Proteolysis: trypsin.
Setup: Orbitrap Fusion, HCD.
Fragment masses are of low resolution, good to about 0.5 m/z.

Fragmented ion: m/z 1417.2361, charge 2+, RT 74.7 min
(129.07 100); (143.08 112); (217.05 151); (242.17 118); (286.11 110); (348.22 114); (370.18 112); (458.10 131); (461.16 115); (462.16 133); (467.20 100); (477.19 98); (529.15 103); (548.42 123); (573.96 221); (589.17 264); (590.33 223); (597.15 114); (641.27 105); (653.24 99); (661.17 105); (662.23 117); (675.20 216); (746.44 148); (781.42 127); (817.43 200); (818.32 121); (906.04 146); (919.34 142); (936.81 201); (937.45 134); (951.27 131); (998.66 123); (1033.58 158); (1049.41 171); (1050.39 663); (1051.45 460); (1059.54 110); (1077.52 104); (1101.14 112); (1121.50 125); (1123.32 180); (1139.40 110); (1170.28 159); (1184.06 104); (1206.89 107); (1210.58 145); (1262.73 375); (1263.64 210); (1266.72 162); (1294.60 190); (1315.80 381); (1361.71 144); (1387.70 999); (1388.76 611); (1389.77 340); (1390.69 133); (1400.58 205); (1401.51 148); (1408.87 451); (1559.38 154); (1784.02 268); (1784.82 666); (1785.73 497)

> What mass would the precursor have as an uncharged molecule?
By the relation M = (m/z − 1.00728) × 2, M is 2832.458 Da.

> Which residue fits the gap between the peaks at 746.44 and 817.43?
Gap: 70.99 | Match: alanine (A) | Residue mass: 71.04

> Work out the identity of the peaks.
129.07	y1-H2O
348.22	b3
461.16	b4
589.17	b5
675.20	y6
746.44	y7
781.42	a7
817.43	y8
818.32	y8 iso1
919.34	b8-H2O
937.45	b8
1033.58	b9-NH3
1050.39	b9
1051.45	b9 iso1
1059.54	y10
1123.32	y20(2+)
1315.80	y12
1361.71	a12
1784.02	y16

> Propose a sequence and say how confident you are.
MSELQYGKIPELEKQLEAATQLEGK
Certainty: firm, 99%

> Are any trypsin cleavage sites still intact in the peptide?
2 skipped, after K8 and K14.